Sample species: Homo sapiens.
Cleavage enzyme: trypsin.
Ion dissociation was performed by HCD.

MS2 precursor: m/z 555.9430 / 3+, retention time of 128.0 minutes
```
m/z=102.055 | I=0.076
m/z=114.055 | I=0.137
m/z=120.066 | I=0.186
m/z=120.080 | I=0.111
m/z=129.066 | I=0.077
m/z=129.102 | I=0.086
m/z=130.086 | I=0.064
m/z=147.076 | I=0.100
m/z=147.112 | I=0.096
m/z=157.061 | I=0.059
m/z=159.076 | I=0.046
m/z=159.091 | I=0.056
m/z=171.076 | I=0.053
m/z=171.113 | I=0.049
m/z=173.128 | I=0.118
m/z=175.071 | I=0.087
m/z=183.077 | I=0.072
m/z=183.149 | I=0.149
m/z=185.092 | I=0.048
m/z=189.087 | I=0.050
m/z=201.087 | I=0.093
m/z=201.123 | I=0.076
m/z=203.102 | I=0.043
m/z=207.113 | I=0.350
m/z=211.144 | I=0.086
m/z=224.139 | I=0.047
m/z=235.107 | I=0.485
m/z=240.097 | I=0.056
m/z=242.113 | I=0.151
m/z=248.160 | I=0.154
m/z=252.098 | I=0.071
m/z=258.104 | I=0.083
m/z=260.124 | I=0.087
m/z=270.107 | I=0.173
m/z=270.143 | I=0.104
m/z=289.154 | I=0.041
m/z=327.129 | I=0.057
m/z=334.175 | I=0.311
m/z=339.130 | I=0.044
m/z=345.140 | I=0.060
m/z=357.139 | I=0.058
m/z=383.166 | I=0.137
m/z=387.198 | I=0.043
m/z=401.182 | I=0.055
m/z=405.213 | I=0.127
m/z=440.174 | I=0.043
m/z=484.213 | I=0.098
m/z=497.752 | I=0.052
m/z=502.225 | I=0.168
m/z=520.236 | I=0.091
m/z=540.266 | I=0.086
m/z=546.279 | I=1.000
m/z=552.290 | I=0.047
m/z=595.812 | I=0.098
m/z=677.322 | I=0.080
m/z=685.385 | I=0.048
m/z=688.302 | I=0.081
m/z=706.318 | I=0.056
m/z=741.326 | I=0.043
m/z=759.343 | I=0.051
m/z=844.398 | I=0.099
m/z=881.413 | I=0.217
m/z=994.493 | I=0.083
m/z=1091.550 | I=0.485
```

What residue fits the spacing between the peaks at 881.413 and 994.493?
That is a gap of 113.080, so it matches leucine or isoleucine (L/I) (residue mass 113.084).

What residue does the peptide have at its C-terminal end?
Lysine, i.e. K.

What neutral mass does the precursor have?
1664.807 Da [(m/z − 1.00728) × 3].

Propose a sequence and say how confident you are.
1. (ac)-ASSSTVPLGFHYETK (prob. 99%)

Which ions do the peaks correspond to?
ion	m/z
y1	147.112
y2	248.160
y4	540.266
y5	677.322
y7	881.413
y8	994.493
y8²⁺	497.752
y9	1091.550
y9²⁺	546.279
y10²⁺	595.812
b1	114.055
b2	201.087
y1-H2O	129.102
y1-NH3	130.086
b2-H2O	183.077
b3-H2O	270.107
b4-H2O	357.139
a3	260.124
int(SS-CO)	147.076
int(SS-H2O)	157.061
int(ST-H2O)	171.076
int(LG)	171.113
int(TV-CO)	173.128
int(SS)	175.071
int(PL-CO)	183.149
int(ST)	189.087
int(TV)	201.123
int(PL)	211.144
int(PLGFH)	552.290
Imm-E	102.055
Imm-F	120.080

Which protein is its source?
Bcl-2-like protein 13 (BCL2L13, Q9BXK5), residues 2 to 16.

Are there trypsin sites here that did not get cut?
There are none.

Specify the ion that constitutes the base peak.
The signal at m/z 546.279 is annotated y9²⁺: the last 9 residues (PLGFHYETK), charge 2+.